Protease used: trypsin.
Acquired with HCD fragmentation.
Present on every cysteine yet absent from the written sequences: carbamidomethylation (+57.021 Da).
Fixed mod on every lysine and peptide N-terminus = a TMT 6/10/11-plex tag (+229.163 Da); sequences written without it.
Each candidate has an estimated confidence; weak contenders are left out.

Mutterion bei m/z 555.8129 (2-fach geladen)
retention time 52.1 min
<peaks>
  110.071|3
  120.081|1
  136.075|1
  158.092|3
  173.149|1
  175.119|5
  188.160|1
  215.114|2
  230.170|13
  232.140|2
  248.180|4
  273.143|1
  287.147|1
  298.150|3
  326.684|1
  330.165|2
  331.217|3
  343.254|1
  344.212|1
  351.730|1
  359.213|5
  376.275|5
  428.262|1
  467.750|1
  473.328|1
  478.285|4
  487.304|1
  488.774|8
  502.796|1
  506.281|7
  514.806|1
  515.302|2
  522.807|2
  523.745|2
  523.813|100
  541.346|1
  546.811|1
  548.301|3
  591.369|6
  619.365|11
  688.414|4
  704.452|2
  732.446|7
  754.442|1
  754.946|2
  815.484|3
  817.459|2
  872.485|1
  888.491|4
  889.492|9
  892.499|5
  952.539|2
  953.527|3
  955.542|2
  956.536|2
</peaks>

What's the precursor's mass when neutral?
A neutral mass of 1109.611 Da follows from (m/z − 1.00728) × 2.

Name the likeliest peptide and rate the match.
EFILM(+15.99)GR
Confidence in the match: confident

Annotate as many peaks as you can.
y1 = 175.119, y2 = 232.140, b1 = 359.213, b2 = 506.281, b3 = 619.365, b4 = 732.446, y1-NH3 = 158.092, y2-NH3 = 215.114, y4-CH4SO = 428.262, y5-CH4SO = 541.346, y6-CH4SO = 688.414, b5-CH4SO = 815.484, a1 = 331.217, a2 = 478.285, a3 = 591.369, a4 = 704.452, precursor-CH4SO^2+ = 523.813, precursor-H2O^2+ = 546.811, imm. F = 120.081, whole tag = 230.170